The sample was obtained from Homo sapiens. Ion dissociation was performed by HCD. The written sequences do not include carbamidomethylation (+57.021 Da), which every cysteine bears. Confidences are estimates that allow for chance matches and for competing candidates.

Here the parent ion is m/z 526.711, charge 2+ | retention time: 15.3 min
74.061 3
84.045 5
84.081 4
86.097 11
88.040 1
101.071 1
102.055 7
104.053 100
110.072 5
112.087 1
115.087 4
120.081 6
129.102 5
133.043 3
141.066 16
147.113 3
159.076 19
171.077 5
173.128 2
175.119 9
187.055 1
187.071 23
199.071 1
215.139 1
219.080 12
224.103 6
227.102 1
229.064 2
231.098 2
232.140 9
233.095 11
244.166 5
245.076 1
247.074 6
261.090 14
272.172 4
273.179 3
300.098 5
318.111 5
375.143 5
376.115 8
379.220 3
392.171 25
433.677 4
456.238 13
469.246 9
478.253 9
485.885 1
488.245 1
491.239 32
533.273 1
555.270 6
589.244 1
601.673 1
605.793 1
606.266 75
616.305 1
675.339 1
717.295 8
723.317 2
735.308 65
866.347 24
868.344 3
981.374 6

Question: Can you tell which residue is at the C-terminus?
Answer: It is arginine (R).

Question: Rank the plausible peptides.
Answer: ADMEDVCGR
Conf.: firm, 99%

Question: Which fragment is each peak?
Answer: 175.119 is y1+, 232.140 is y2+, 392.171 is y3+, 491.239 is y4+, 606.266 is y5+, 735.308 is y6+, 866.347 is y7+, 433.677 is y7++, 981.374 is y8+, 187.071 is b2+, 318.111 is b3+, 375.143 is y3-NH3+, 589.244 is y5-NH3+, 717.295 is y6-H2O+, 300.098 is b3-H2O+, 159.076 is a2+, 219.080 is internal-DM-CO, 233.095 is internal-ME-CO, 245.076 is internal-ED, 247.074 is internal-DM, 261.090 is internal-ME, 376.115 is internal-DME, 84.045 is E-H2O immonium, 88.040 is D immonium, 102.055 is E immonium, 104.053 is M immonium, 112.087 is R-NH3 immonium, 133.043 is C(cam) immonium

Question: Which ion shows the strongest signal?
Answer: Identity of m/z 104.053: M immonium - the immonium ion of methionine.